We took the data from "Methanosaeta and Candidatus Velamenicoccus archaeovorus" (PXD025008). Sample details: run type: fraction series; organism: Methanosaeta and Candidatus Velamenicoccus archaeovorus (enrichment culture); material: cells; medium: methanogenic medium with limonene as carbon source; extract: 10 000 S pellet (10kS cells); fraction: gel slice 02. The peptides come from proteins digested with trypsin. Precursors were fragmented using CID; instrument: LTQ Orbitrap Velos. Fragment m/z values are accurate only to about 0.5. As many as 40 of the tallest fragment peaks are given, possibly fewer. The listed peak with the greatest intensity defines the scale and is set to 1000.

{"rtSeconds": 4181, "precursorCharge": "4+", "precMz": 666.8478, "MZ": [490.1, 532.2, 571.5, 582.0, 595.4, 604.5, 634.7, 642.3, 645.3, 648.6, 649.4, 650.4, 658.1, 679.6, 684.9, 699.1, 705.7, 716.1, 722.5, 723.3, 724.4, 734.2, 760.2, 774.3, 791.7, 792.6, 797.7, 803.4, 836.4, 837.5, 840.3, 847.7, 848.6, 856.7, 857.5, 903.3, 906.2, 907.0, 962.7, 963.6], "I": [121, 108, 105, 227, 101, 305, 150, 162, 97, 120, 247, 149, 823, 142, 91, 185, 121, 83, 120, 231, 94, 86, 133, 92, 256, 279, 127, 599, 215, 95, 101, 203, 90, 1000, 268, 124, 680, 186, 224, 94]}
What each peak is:
532.2: y4
645.3: y5 +L
774.3: y6 +E
903.3: y7 +E
699.1: y11^2
856.7: y14^2 +EDA
906.2: y15^2 +V
604.5: y15^3
962.7: y16^2 +I
803.4: y20^3
634.7: b11^2
595.4: b5-H2O
723.3: b6-H2O
836.4: b7-H2O
724.4: b6-H2O iso1
837.5: b7-H2O iso1
Suggested sequence: EKELLQIVEDAHKIDEELQQEK, 99%
Modified residues: none
Elemental formula: C115H190N30O42
Calculated mass: 2663.3654 Da
Explained intensity: 50%
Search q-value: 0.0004
Measured neutral mass: 2663.362 Da
Stretches of unproven order: E1-K2, E3-Q6, E9-A11, H12-D15, Q19-K22